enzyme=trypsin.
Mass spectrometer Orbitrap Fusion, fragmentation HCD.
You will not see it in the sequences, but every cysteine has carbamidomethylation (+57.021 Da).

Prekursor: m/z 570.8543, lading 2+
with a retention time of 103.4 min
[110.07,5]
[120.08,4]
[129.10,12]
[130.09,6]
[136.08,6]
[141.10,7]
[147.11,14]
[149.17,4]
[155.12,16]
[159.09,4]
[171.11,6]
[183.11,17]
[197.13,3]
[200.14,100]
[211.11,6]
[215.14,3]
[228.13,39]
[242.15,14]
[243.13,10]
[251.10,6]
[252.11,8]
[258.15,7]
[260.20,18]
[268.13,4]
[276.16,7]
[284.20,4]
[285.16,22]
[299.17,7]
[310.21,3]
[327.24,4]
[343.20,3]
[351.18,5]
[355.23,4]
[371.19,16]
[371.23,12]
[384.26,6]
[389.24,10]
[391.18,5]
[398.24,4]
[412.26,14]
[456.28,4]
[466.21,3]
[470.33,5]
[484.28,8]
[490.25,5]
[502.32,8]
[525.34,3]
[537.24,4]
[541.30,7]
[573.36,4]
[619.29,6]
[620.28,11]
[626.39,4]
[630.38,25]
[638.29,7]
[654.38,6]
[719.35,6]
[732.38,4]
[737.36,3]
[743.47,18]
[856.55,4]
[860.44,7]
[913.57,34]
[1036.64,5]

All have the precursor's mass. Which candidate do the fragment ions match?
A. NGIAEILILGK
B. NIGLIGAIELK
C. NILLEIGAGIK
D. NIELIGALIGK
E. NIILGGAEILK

Answer: B

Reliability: firm, 99%
Ion assignments:
129.10,y1-H2O
130.09,y1-NH3
147.11,y1
171.11,int IG
200.14,a2
211.11,b2-NH3
215.14,int IE-CO
228.13,b2
242.15,int IGA
243.13,int IE
260.20,y2
268.13,b3-NH3
284.20,int IGL
285.16,b3
355.23,int LIGA
371.19,int GAIE
371.23,y3-H2O
389.24,y3
398.24,b4
502.32,y4
573.36,y5
630.38,y6
743.47,y7
856.55,y8
913.57,y9